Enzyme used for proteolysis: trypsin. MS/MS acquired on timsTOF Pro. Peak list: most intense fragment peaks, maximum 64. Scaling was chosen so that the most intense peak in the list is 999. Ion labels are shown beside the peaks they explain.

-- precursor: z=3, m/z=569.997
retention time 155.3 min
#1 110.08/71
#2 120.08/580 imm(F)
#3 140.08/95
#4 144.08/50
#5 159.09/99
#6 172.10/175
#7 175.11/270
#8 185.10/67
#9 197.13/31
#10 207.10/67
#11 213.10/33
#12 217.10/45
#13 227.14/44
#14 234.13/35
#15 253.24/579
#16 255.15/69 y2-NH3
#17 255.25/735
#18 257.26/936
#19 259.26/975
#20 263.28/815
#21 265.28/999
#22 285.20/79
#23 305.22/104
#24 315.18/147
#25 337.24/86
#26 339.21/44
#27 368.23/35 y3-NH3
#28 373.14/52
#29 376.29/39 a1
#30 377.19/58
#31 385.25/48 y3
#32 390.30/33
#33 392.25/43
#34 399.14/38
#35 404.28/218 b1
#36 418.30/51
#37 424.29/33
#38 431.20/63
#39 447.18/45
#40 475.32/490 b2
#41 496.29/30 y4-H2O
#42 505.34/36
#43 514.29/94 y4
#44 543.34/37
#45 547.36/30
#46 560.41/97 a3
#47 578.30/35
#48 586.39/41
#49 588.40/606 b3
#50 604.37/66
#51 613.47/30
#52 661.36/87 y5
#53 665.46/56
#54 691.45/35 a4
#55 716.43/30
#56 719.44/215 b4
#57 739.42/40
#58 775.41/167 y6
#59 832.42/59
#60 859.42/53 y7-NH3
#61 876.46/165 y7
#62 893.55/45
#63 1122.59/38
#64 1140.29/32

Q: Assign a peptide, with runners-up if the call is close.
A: [+304.2071]-VAIMITNFELPR [99%]

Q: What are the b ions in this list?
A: b1, b2, b3 and b4.

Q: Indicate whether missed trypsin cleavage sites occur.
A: Count: 0.

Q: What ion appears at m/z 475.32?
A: The peak at m/z 475.32 comes from b2, that is, the first 2 residues (VA), charge 1+.

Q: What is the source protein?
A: Anoctamin (Ano6, A0A8C2QCZ7), residues 552 to 563 (shared; other genes: 2).